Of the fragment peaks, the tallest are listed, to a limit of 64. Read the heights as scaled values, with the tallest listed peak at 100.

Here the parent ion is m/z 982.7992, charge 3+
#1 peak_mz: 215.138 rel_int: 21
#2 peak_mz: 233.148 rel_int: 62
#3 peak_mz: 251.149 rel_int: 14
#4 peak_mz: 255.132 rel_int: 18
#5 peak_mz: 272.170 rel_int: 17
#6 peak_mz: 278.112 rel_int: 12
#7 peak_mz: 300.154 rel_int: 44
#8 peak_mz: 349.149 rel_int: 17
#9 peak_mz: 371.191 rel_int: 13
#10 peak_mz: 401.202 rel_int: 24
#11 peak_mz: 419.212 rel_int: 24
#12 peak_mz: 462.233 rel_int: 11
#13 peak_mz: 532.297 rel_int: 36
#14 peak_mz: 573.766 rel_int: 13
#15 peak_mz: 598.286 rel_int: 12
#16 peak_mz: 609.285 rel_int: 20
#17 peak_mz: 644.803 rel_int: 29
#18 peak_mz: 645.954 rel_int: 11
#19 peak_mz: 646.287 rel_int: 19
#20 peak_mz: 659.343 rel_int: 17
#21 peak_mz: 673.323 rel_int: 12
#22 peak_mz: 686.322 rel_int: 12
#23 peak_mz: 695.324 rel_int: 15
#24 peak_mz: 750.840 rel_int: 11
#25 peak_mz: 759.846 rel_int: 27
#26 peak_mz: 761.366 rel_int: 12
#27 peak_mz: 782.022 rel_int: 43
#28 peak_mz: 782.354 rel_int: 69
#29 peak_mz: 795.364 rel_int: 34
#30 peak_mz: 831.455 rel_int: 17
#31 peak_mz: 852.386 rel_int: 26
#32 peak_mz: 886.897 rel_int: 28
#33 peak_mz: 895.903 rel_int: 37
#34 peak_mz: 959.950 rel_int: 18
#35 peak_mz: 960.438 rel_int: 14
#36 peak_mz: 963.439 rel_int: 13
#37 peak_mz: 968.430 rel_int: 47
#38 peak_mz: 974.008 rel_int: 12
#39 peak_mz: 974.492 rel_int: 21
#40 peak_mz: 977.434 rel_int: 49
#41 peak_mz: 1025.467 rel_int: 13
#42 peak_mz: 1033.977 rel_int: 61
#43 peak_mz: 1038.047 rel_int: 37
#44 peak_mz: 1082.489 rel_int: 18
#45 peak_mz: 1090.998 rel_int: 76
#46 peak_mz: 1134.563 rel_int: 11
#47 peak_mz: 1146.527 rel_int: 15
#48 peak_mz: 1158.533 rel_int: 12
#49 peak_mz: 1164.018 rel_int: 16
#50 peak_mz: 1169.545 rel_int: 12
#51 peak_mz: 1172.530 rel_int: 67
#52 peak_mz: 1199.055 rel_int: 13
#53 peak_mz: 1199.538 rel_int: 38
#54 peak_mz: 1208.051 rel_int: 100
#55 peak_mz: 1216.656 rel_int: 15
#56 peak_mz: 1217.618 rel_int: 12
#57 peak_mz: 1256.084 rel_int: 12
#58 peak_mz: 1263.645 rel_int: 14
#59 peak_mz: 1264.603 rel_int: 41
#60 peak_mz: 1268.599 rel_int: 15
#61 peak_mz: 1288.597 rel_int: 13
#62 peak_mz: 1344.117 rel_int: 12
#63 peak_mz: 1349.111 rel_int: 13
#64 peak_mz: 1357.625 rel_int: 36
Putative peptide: HIQSNHGLSGDAATEANSYINYAIN(+0.98)ALT [probable]
Modified residues: deamidation on N25
Molecular formula: C126H192N36O46
Error: -1.1 ppm
Explained intensity: 66%
Backbone bonds with an ion: 16 of 27
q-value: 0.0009
Stretches of unproven order: H1-I2, Q3-D11, N25-A26, L27-T28
Ion assignments: 233.148 (y2), 419.212 (y4), 532.297 (y5), 251.149 (b2), 1146.527 (b11), 573.766 (b11(2+)), 609.285 (b12(2+)), 1288.597 (b13), 644.803 (b13(2+)), 695.324 (b14(2+)), 759.846 (b15(2+)), 795.364 (b16(2+)), 852.386 (b17(2+)), 895.903 (b18(2+)), 977.434 (b19(2+)), 1033.977 (b20(2+)), 1090.998 (b21(2+)), 1172.530 (b22(2+)), 1208.051 (b23(2+)), 1357.625 (b26(2+)), 215.138 (y2-18), 401.202 (y4-18), 686.322 (b14-18(2+)), 750.840 (b15-18(2+)), 886.897 (b18-18(2+)), 968.430 (b19-18(2+)), 1025.467 (b20-17(2+)), 1082.489 (b21-17(2+)), 1164.018 (b22-17(2+)), 1256.084 (b24-17(2+)), 1349.111 (b26-17(2+)), 278.112 (int. NY), 300.154 (int. AIN(+0.98)), 349.149 (int. NYA), 371.191 (int. AIN(+0.98)A), 462.233 (int. INYA)

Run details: The sample was digested using trypsin. Fragment spectra were generated by HCD and measured on Q Exactive.